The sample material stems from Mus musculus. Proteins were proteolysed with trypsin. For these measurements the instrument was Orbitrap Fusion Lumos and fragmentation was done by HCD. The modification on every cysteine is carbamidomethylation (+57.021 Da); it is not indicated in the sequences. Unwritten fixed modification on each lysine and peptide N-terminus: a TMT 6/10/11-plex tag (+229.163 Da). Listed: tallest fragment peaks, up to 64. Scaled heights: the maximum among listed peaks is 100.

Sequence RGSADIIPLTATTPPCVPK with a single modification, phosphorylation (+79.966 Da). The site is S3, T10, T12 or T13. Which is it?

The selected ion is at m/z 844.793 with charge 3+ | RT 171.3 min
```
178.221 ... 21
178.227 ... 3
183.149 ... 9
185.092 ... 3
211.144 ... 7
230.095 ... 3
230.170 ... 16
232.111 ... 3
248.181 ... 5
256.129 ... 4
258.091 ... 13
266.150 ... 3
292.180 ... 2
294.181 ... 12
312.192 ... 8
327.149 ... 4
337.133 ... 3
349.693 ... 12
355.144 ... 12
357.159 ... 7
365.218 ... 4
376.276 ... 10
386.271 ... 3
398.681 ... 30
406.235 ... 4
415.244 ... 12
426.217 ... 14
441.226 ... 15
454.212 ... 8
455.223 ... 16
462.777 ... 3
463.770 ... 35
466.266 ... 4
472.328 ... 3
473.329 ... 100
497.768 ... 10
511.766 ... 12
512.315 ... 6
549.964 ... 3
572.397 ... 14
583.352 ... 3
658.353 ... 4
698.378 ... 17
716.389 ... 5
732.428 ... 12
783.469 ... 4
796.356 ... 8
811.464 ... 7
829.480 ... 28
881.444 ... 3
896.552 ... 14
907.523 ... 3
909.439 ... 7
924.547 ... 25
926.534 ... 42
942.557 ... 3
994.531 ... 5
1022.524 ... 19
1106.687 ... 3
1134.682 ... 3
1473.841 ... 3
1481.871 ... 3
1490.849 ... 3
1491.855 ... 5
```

S3, not T10, is consistent with b5++ at 398.681, b6++ at 455.223 and b7 at 1022.524. A fit to b5++ at 398.681, b6++ at 455.223 and b7 at 1022.524 is obtained with S3 and not with T12. On the basis of b5++ at 398.681, b6++ at 455.223 and b7 at 1022.524, the site that fits is S3, not T13. So it is S3: RGS(+79.97)ADIIPLTATTPPCVPK.

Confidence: secure, 99%
Peak annotations: 183.149 = internal-IP-CO | 211.144 = internal-IP | 230.095 = internal-PC-CO | 230.170 = cleaved tag | 258.091 = internal-PC | 292.180 = b4-H3PO4++ | 294.181 = internal-PLT-H2O | 312.192 = internal-PLT | 349.693 = b5-H3PO4++ | 355.144 = internal-PPC | 357.159 = internal-PCV | 376.276 = y1 | 386.271 = b1 | 398.681 = b5++ | 406.235 = b6-H3PO4++ | 415.244 = y5++ | 454.212 = internal-PPCV | 455.223 = b6++ | 462.777 = b7-H3PO4++ | 463.770 = y6++ | 473.329 = y2 | 511.766 = b7++ | 512.315 = b3-H3PO4 | 572.397 = y3 | 583.352 = b4-H3PO4 | 658.353 = b10-H2O++ | 698.378 = b5-H3PO4 | 732.428 = y4 | 796.356 = b5 | 811.464 = b6-H3PO4 | 829.480 = y5 | 881.444 = a6 | 909.439 = b6 | 924.547 = b7-H3PO4 | 926.534 = y6 | 994.531 = a7 | 1022.524 = b7 | 1134.682 = b9-H3PO4